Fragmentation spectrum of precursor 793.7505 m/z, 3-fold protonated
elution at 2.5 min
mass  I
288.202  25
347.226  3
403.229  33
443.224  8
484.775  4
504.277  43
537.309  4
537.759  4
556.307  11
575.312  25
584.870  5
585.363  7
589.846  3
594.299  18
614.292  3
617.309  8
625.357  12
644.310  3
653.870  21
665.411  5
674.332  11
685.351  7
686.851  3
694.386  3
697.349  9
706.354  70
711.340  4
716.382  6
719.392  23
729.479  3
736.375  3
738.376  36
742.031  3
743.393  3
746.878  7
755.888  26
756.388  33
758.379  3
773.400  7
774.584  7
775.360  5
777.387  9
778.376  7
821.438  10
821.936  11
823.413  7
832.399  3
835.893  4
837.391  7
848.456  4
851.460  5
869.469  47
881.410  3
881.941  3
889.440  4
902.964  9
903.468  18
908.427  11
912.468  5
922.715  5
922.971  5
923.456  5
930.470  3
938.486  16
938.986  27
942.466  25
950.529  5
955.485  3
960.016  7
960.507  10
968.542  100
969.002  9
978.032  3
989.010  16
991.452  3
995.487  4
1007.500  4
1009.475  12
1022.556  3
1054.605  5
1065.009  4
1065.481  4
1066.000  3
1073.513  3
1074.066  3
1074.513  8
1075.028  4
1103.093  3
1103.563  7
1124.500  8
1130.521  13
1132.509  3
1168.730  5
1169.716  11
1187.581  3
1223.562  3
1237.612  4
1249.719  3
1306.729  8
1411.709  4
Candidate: SGAQVIEALVPLAGMFGYATDLR, near certain, 99%
Explained intensity: 59%
Bond coverage: 14 of 22
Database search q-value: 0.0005
Observed mass: 2378.230 Da
Residues the ladder does not order: S1-V5, P11-A13, F16-G17, L22-R23
Identified fragments:
y2+ 288.20
y3+ 403.23
y4+ 504.28
y5+ 575.31
y6+ 738.38
y8+ 942.47
y9+ 1073.51
y10+ 1130.52
y13+ 1411.71
y13++ 706.35
y14++ 755.89
y17++ 912.47
y18++ 969.00
b5+ 443.22
b6+ 556.31
b7+ 685.35
b8+ 756.39
b9+ 869.47
b10+ 968.54
b13+ 1249.72
b14+ 1306.73
y7-H2O+ 777.39
y7-NH3+ 778.38
y13-H2O++ 697.35
y14-H2O++ 746.88
y17-H2O++ 903.47
y18-H2O++ 960.02
y18-NH3++ 960.51
y20-NH3++ 1074.07
b9-H2O+ 851.46
b10-H2O+ 950.53
int PLAGMF 617.31

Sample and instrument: Recorded for this sample: organism: acid mine drainage microbial community; material: biofilm; time: time point 0; setting: laboratory bioreactor, 40 °C, aerobic. Enzyme used for proteolysis: trypsin. Peptides were fragmented with CID and the spectra were recorded on LTQ Orbitrap Velos.